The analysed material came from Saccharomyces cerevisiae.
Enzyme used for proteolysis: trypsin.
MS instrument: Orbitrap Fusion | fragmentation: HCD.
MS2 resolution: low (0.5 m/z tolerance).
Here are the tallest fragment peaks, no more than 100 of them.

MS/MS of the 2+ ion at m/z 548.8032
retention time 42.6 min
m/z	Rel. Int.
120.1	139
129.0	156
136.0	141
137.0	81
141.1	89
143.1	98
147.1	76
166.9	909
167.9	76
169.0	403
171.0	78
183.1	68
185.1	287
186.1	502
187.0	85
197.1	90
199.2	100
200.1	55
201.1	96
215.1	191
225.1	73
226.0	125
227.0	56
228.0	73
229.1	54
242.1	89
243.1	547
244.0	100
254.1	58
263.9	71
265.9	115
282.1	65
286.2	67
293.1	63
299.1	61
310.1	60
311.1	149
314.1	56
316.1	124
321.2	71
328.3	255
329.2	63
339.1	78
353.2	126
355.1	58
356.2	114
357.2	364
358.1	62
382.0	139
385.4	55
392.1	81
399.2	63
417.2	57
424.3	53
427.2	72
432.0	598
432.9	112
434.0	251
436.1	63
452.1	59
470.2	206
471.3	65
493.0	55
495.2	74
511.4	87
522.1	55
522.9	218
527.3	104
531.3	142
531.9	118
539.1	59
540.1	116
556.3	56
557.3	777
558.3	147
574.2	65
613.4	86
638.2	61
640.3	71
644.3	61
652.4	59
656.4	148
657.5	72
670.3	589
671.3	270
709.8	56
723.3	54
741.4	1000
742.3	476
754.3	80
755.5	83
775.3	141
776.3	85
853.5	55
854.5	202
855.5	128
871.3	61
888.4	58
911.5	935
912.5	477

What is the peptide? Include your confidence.
#1 GQGLALSLGDR(+10) (99%)

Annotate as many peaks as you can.
b2-NH3 (169.0); y1 (185.1); b2 (186.1); a3 (215.1); b3-H2O (225.1); b3-NH3 (226.0); b3 (243.1); y2-H2O (282.1); a4 (328.3); b4 (356.2); y3 (357.2); y3 M+1 (358.1); b5 (427.2); y4 (470.2); y4 M+1 (471.3); y5 (557.3); y5 M+1 (558.3); y6-H2O (652.4); y6 (670.3); y6 M+1 (671.3); y7 (741.4); y7 M+1 (742.3); y8 (854.5); y8 M+1 (855.5); y9 (911.5)

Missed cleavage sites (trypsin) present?
It has none.

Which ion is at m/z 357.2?
m/z: 357.2 | Ion: y3 | Description: the last 3 residues (GDR), charge 1+

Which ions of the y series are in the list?
y1, y3, y4, y5, y6, y7, y8 and y9.

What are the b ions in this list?
b2, b3, b4 and b5.